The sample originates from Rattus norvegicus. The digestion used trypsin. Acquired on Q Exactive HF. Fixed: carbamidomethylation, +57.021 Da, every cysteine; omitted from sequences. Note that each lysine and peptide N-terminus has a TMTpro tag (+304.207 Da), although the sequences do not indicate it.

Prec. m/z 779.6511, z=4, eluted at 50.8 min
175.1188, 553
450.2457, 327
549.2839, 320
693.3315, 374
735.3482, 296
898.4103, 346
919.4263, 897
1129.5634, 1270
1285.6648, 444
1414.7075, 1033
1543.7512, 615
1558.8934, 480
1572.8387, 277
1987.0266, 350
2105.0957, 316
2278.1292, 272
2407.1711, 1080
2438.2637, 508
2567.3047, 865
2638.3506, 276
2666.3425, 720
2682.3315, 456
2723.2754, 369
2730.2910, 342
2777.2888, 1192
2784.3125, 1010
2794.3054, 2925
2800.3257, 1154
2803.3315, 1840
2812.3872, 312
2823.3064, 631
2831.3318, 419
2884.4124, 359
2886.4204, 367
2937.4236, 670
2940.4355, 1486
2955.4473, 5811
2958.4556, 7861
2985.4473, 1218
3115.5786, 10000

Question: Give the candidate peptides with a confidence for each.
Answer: EDEGYIKEEERPLPENEFQR
Estimated probability: 99%

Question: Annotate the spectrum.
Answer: y1 at 175.1188; y3 at 450.2457; b2 at 549.2839; y5 at 693.3315; b4 at 735.3482; b5 at 898.4103; y7 at 919.4263; y9 at 1129.5634; y10 at 1285.6648; y11 at 1414.7075; y12 at 1543.7512; b8 at 1572.8387; b11 at 1987.0266; y14 at 2105.0957; y17 at 2438.2637; y18 at 2567.3047; a17 at 2638.3506; b17 at 2666.3425; y19 at 2682.3315; precursor at 3115.5786

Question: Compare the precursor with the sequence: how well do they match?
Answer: The m/z should be 779.6512 in theory, so the error is -0.1 ppm.

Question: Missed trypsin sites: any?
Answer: 1 found, after K7.

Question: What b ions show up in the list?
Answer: b2, b4, b5, b8, b11 and b17.